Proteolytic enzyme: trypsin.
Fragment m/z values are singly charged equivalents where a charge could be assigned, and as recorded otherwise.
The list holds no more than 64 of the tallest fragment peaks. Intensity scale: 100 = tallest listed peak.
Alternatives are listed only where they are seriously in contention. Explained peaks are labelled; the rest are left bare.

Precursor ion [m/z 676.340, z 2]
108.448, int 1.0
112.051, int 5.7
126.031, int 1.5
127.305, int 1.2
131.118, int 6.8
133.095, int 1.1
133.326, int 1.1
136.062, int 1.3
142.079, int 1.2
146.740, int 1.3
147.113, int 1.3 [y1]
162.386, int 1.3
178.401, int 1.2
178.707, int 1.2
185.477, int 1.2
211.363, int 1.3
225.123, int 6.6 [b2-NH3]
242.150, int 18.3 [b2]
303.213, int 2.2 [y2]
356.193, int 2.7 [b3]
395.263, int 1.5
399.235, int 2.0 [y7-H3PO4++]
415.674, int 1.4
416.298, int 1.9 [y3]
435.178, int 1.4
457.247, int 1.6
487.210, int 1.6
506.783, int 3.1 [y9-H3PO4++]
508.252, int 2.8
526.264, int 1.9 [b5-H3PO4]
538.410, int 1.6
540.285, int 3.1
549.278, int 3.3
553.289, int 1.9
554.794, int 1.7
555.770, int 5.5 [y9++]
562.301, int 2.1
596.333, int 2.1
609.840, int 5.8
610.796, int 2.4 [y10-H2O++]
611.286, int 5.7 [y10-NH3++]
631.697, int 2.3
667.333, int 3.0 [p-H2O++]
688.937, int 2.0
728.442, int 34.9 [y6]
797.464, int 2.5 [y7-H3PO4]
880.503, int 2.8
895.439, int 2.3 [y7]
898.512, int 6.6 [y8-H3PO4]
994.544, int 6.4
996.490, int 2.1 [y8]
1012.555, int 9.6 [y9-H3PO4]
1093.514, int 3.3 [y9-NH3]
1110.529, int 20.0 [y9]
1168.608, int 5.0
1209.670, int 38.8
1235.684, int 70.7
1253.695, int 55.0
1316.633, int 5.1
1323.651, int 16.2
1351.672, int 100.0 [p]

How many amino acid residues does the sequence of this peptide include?
11 residues.

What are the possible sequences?
LQNTS[Phospho]PQSLRK [confident, 99%]

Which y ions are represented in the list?
y1, y2, y3, y6, y7, y8 and y9.

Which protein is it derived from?
Insulin receptor substrate 1 (A0A913XMS9), residues 336 to 346; number of other genes with the same peptide: 3.

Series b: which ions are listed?
b2 and b3.

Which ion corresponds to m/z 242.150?
For m/z 242.150, the assignment is b2: the first 2 residues (LQ), charge 1+.